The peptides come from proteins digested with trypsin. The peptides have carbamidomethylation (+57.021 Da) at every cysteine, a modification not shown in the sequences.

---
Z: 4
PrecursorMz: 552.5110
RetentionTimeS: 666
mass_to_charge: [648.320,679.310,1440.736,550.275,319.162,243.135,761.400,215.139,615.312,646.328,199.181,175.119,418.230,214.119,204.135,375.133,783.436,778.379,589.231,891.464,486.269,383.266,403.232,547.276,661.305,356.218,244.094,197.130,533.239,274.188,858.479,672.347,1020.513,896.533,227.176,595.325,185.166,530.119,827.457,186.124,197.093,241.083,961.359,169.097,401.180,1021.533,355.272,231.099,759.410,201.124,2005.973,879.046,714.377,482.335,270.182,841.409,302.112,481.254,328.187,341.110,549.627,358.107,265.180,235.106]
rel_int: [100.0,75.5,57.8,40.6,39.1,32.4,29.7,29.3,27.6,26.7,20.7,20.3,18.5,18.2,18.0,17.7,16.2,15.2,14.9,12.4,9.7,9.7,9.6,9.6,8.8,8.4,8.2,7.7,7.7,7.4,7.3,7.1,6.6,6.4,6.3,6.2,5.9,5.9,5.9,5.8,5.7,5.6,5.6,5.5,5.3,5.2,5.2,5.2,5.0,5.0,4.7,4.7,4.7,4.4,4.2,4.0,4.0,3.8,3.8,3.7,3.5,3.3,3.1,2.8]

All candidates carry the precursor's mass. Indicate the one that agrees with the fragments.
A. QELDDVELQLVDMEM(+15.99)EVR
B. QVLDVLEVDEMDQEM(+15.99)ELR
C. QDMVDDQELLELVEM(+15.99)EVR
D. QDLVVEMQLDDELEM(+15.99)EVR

It's C: QDMVDDQELLELVEM(+15.99)EVR. The number of matched b and y ions is 5 for A, 1 for B, 11 for C and 6 for D.

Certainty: firm
Fragment matches:
  175.119 y1
  244.094 b2
  274.188 y2
  356.218 int ELL
  358.107 b3-17
  375.133 b3
  403.232 y3
  486.269 y4-64
  533.239 y4-17
  589.231 b5
  615.312 y5-64
  661.305 y5-18
  679.310 y5
  714.377 y6-64
  778.379 y6
  891.464 y7
  961.359 b8
  1020.513 y8